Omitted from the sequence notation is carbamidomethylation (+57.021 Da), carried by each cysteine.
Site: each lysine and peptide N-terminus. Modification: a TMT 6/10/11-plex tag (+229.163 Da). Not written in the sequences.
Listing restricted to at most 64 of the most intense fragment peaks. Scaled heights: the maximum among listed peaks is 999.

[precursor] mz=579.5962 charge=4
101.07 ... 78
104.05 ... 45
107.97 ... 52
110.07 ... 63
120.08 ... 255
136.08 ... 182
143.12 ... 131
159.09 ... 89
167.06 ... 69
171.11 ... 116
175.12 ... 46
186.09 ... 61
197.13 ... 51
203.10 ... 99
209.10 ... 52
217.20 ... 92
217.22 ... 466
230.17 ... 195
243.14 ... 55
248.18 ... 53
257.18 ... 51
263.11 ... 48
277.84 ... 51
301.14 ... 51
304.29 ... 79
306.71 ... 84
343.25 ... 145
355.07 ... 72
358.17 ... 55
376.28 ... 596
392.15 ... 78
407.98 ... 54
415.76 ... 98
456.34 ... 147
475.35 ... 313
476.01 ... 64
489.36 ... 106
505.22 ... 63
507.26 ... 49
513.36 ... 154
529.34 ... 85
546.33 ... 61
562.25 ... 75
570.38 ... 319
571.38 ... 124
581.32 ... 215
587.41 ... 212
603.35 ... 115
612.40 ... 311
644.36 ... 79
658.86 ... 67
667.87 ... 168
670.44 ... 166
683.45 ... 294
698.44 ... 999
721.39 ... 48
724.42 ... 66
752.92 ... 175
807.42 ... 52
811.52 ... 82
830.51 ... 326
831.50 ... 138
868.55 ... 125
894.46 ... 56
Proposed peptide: LLGGQIGLEDFIFAHVK (weak); or LLGGQLGLEDFIFAHVK (weak)
What each peak is for the leading candidate:
101.07: imm Q
110.07: imm H
120.08: imm F
143.12: int LG-CO
171.11: int LG
186.09: int GQ
209.10: int AH
230.17: tag ion
243.14: int LE
263.11: int DF
306.71: y3^2+
343.25: b1
376.28: y1
392.15: int EDF
415.76: y5^2+
456.34: b2
475.35: y2
513.36: b3
570.38: b4
603.35: y8^2+
612.40: y3
658.86: y9-H2O^2+
667.87: y9^2+
670.44: a5
683.45: y4
698.44: b5
724.42: y10^2+
752.92: y11^2+
811.52: b6
830.51: y5
868.55: b7

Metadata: Source organism: Rattus norvegicus. Conditions of this sample: material: adenohypophysis; multiplexed conditions: negative control and GnRH (gonadorelin) treated. Proteolysis was carried out with trypsin. These are HCD spectra acquired on Q Exactive HF.